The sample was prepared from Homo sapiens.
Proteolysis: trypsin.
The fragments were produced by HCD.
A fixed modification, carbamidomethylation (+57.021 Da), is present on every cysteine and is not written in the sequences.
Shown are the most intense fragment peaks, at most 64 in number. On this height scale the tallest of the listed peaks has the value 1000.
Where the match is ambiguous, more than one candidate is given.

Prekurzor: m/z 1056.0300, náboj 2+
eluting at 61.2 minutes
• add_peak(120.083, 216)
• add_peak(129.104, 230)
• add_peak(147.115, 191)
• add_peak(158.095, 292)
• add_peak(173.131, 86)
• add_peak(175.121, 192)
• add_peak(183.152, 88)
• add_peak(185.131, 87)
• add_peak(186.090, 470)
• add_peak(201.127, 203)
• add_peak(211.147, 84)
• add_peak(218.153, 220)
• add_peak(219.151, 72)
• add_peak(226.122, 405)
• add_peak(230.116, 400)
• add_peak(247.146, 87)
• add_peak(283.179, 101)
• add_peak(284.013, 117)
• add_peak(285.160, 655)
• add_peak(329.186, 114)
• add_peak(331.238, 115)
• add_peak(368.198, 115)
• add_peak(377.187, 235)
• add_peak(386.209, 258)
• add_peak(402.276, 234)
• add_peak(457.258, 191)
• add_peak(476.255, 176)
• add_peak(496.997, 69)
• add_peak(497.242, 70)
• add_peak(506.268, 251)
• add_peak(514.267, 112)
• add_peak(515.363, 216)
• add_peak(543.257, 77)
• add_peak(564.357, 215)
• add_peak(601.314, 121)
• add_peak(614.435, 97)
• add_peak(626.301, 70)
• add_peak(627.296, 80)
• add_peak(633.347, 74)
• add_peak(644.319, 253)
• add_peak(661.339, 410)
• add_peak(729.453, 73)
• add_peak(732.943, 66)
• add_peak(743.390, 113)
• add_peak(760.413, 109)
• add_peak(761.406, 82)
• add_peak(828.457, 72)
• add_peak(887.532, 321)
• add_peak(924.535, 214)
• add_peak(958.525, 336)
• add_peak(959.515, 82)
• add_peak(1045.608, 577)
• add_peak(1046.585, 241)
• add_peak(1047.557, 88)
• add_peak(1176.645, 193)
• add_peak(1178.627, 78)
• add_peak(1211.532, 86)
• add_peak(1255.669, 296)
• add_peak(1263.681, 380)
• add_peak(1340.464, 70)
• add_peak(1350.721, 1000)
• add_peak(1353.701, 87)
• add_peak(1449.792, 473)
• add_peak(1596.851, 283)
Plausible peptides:
1) NAVTQFVSSMSASADVLALAK via the M+1 peak (very likely)
Theoretical neutral mass: 2109.0776 Da
Residues whose order the peaks leave open: N1-A2, S11-A12, S13-A14
Peaks accounted for:
- immonium F, 120.083
- y1-H2O, 129.104
- y1, 147.115
- a2, 158.095
- int LA, 185.131
- b2, 186.090
- y2-NH3, 201.127
- y2, 218.153
- int FV-CO, 219.151
- int TQ, 230.116
- int FV, 247.146
- b3, 285.160
- int VTQ, 329.186
- y3, 331.238
- b4-H2O, 368.198
- int TQF, 377.187
- b4, 386.209
- y4, 402.276
- int VTQF, 476.255
- b5-NH3, 497.242
- b5, 514.267
- y5, 515.363
- y6, 614.435
- a6, 633.347
- b6-NH3, 644.319
- b6, 661.339
- y7, 729.453
- b7, 760.413
- y9, 887.532
- y11, 1045.608
- y12, 1176.645
- y13, 1263.681
- y14, 1350.721
- y15, 1449.792
- y16, 1596.851